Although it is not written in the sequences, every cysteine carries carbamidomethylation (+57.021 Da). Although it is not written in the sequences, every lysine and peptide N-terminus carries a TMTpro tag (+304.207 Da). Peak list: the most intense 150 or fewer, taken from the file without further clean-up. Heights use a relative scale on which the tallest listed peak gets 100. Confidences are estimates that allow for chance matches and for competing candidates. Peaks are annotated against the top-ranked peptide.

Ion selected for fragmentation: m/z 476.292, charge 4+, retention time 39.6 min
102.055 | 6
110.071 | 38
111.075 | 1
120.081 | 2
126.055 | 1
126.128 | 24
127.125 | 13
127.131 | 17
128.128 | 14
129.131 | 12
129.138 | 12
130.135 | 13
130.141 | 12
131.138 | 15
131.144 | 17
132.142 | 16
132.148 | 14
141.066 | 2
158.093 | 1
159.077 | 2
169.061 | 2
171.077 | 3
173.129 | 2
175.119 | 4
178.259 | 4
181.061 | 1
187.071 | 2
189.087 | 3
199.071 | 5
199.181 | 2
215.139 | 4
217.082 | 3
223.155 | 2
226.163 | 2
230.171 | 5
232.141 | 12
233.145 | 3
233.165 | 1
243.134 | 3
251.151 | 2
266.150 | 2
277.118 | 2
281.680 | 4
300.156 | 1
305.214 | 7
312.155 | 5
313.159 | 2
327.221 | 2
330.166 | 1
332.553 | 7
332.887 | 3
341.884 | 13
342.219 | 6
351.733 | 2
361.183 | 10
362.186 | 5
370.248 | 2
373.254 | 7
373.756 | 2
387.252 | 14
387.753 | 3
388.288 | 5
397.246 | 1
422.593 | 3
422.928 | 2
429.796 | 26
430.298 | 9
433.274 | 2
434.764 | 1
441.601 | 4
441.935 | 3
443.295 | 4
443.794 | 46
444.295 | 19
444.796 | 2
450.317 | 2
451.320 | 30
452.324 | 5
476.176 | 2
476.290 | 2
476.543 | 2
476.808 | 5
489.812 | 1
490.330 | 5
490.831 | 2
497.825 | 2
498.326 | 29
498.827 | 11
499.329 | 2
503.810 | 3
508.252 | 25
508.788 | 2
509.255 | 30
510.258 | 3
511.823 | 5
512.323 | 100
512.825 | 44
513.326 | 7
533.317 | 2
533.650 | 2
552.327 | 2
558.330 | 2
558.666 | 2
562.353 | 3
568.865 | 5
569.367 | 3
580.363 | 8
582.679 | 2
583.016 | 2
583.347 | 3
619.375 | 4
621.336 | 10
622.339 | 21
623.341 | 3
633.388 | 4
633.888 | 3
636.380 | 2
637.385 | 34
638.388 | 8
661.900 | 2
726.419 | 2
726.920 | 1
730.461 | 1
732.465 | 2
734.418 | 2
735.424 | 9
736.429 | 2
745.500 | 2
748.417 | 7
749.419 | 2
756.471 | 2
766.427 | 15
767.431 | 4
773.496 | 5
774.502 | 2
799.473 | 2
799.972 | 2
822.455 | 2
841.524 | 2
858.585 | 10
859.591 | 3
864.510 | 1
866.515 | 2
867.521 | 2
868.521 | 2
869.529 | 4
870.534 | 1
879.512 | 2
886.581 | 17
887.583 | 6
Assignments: 451.320 y1 +K | 226.163 y1(2+) | 580.363 y2 +E | 637.385 y3 +G | 766.427 y4 +E | 879.512 y5 +L | 508.788 y6(2+) +H | 351.733 b3(2+) +RLQ | 773.496 b4 +A | 387.252 b4(2+) | 886.581 b5 +I | 443.794 b5(2+) | 512.323 b6(2+) +H | 341.884 b6(3+) | 568.865 b7(2+) +L | 633.388 b8(2+) +E | 422.593 b8(3+) | 661.900 b9(2+) +G | 441.601 b9(3+) | 726.419 b10(2+) +E | 562.353 y2-H2O | 281.680 y2-H2O(2+) | 619.375 y3-H2O | 748.417 y4-H2O | 756.471 b4-NH3 | 503.810 b6-NH3(2+) | 745.500 a4 | 858.585 a5 | 476.290 parent(4+) | 159.077 internal EG-CO | 169.061 internal EG-H2O | 187.071 internal EG | 215.139 internal LE-CO | 223.155 internal IH-CO | 243.134 internal LE | 251.151 internal IH | 300.156 internal LEG | 102.055 imm E | 110.071 imm H | 305.214 whole tag | 126.128 tag reporter | 127.125 tag reporter | 127.131 tag reporter | 128.128 tag reporter | 129.131 tag reporter | 129.138 tag reporter | 130.135 tag reporter | 130.141 tag reporter | 131.138 tag reporter | 131.144 tag reporter | 132.142 tag reporter | 132.148 tag reporter | 111.075 imm H isotope | 342.219 b6(3+) isotope | 387.753 b4(2+) isotope | 422.928 b8(3+) isotope | 441.935 b9(3+) isotope | 444.295 b5(2+) isotope | 444.796 b5(2+) 2nd isotope | 452.324 y1 isotope | 476.543 parent(4+) isotope | 512.825 b6(2+) isotope | 513.326 b6(2+) 2nd isotope | 569.367 b7(2+) isotope | 633.888 b8(2+) isotope | 638.388 y3 isotope | 726.920 b10(2+) isotope | 749.419 y4-H2O isotope | 767.431 y4 isotope | 774.502 b4 isotope | 859.591 a5 isotope | 887.583 b5 isotope
Possible identities:
#1 RLQAIHLEGEK (very high)
Intensity explained: 66%; Bond coverage: 8 of 10; Neutral mass: 1901.139 Da

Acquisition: Species of origin: Mus musculus. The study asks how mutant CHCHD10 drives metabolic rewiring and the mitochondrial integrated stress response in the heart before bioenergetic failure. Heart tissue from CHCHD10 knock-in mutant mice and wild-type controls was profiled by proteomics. The sample: material: heart. The digesting enzyme was trypsin. The mass spectrometer used was Orbitrap Fusion Lumos, with HCD as the fragmentation method.